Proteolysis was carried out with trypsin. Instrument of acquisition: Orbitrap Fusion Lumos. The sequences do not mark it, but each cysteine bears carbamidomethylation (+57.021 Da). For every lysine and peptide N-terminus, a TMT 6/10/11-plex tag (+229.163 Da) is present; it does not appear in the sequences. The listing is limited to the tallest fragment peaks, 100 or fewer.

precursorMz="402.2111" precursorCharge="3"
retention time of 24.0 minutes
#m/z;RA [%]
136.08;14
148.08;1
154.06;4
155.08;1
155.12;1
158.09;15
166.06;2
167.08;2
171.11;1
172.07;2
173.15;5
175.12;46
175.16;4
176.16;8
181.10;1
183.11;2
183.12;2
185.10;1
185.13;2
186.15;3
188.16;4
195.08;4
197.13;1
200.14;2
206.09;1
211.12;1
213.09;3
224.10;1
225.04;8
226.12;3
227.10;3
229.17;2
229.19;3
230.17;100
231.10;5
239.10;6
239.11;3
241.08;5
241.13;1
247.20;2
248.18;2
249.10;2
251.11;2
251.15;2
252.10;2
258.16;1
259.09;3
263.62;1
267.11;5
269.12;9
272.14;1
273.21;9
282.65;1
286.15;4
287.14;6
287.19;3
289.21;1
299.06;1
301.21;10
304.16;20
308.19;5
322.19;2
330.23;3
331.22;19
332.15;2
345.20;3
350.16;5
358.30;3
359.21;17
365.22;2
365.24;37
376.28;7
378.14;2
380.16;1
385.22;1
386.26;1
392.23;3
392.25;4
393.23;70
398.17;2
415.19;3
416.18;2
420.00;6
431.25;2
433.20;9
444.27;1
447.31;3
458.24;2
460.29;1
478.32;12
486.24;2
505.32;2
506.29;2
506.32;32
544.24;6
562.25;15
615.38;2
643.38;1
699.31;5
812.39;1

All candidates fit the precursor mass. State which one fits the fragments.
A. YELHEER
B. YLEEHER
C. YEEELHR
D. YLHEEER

Result: D, YLHEEER. Count the b and y ions that match: 5 for A, 7 for B, 3 for C and 11 for D.

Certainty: 0.99
Fragment assignments: cleaved tag (230.17), b1 (393.23), y1 (175.12), a1 (365.24), b2 (506.32), y2 (304.16), y1-NH3 (158.09), y4 (562.25), imm Y (136.08), a2 (478.32), y3 (433.20), y2-NH3 (287.14), y4-H2O (544.24), y5 (699.31), internal HE (267.11), internal EE-H2O (241.08), internal EE-CO (231.10), y5^2 (350.16), y2-H2O (286.15), internal HE-CO (239.11), internal EE (259.09), y3-H2O (415.19), internal HE-H2O (249.10), b3^2 (322.19), internal LH (251.15), y3-NH3 (416.18), a3 (615.38), y6 (812.39), b3 (643.38)